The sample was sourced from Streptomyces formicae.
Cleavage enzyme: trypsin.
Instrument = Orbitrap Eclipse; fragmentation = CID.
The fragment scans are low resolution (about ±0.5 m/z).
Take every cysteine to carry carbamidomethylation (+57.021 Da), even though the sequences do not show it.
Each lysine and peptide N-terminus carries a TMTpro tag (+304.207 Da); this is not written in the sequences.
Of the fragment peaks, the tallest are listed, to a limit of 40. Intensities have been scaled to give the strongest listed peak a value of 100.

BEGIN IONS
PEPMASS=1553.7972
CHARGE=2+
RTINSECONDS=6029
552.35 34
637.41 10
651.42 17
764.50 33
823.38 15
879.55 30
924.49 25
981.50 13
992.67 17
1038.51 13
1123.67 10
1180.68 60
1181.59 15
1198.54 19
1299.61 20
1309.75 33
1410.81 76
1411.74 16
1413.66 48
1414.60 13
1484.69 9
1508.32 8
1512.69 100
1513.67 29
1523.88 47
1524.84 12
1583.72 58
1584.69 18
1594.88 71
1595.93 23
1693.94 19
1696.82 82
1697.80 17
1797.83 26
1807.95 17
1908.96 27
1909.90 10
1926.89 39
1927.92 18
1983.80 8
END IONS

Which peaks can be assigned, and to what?
552.35 y2 +TK, 651.42 y3 +V, 764.50 y4 +L, 879.55 y5 +D, 992.67 y6 +I, 1123.67 y7 +M, 1180.68 y8 +G, 1309.75 y9 +E, 1410.81 y10 +T, 1523.88 y11 +L, 1594.88 y12 +A, 1693.94 y13 +V, 1807.95 y14 +N, 637.41 b3 +ACT, 823.38 b4 +W, 924.49 b5 +T, 981.50 b6 +G, 1038.51 b7 +G, 1198.54 b8 +C, 1299.61 b9 +T, 1413.66 b10 +N, 1512.69 b11 +V, 1583.72 b12 +A, 1696.82 b13 +L, 1797.83 b14 +T, 1926.89 b15 +E, 1983.80 b16 +G, 1484.69 a11, 1908.96 y15 or b15-H2O, 1181.59 y8 13C, 1411.74 y10 13C, 1414.60 b10 13C, 1513.67 b11 13C, 1524.84 y11 13C, 1584.69 b12 13C, 1595.93 y12 13C, 1697.80 b13 13C, 1927.92 b15 13C

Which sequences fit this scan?
#1 ACTWTGGCTNVALTEGMIDLVTK (confidence 99%)

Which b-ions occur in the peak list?
b3, b4, b5, b6, b7, b8, b9, b10, b11, b12, b13, b14, b15 and b16.

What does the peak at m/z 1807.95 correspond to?
Peak at m/z 1807.95, assigned y14: the last 14 residues (NVALTEGMIDLVTK), charge 1+.

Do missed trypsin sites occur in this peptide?
None.